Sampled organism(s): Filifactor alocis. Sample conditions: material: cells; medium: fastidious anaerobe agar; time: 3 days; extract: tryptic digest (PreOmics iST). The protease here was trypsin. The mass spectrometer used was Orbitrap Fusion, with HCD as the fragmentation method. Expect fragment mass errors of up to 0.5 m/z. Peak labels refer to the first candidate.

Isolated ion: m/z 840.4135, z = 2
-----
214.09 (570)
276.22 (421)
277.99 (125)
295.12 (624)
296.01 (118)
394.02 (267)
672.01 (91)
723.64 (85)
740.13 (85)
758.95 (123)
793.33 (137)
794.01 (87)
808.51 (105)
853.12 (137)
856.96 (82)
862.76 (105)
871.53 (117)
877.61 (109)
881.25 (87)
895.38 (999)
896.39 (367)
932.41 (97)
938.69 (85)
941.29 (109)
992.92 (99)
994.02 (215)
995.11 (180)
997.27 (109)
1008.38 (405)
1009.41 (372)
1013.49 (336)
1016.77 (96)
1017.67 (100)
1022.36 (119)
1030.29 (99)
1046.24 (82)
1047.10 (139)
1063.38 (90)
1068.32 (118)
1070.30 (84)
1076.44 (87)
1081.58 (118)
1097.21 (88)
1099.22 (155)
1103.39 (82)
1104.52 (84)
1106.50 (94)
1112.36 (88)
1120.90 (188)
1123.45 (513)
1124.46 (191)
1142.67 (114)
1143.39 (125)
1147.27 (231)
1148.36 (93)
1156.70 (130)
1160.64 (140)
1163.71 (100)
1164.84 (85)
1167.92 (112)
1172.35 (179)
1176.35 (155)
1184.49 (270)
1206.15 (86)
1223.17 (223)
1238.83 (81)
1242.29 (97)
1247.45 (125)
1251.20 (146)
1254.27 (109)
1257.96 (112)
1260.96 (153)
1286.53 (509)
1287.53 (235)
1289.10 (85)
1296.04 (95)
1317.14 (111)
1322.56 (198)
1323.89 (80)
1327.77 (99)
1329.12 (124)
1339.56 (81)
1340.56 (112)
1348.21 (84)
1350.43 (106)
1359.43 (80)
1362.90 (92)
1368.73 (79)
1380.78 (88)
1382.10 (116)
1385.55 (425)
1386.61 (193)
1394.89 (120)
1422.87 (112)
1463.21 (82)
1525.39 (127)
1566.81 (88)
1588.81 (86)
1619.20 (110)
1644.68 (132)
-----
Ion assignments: 276.22 -> y2 | 895.38 -> y7 | 1008.38 -> y8 | 1123.45 -> y9 | 1286.53 -> y10 | 1385.55 -> y11 | 295.12 -> b2 | 394.02 -> b3 | 672.01 -> b5 | 1368.73 -> y11-17 | 896.39 -> y7 iso1 | 1287.53 -> y10 iso1
Top candidate: FM(ox)VYDLPFLFDTR (firm, 99%)
Elemental formula: C81H114N16O21S | Theoretical neutral mass: 1678.8065 Da | Error: +3.5 ppm | Share of listed intensity explained: 31% | Taxon: Filifactor alocis